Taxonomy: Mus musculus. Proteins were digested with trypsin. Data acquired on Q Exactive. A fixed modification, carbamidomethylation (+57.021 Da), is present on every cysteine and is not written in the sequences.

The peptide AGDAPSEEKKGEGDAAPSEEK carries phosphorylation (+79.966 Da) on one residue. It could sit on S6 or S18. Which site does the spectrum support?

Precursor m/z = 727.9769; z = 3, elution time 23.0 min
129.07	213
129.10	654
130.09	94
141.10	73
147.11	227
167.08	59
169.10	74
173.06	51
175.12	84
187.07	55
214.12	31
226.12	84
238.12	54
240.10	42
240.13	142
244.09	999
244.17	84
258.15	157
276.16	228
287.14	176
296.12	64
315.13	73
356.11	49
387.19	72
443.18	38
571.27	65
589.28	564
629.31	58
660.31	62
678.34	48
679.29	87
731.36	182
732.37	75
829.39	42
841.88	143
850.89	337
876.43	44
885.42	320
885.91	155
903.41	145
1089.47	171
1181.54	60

Assigned site S6: AGDAPS[Phospho]EEKKGEGDAAPSEEK. y5 at 589.28, y7 at 731.36 and y11 at 1089.47 can be explained by S6 but not by S18.

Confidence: 99%
Identified fragments:
m/z 244.09: b3
m/z 129.10: y1-H2O
m/z 589.28: y5
m/z 885.42: y17-H3PO4^2
m/z 276.16: y2
m/z 147.11: y1
m/z 129.07: b2
m/z 731.36: y7
m/z 287.14: a4
m/z 1089.47: y11
m/z 258.15: y2-H2O
m/z 903.41: y9
m/z 240.13: int AAP
m/z 130.09: y1-NH3
m/z 169.10: int AP
m/z 141.10: int AP-CO
m/z 315.13: b4
m/z 387.19: y3-H2O
m/z 571.27: y5-H2O
m/z 1181.54: b12-H3PO4
m/z 187.07: int DA
m/z 173.06: int GD
m/z 443.18: int PSEE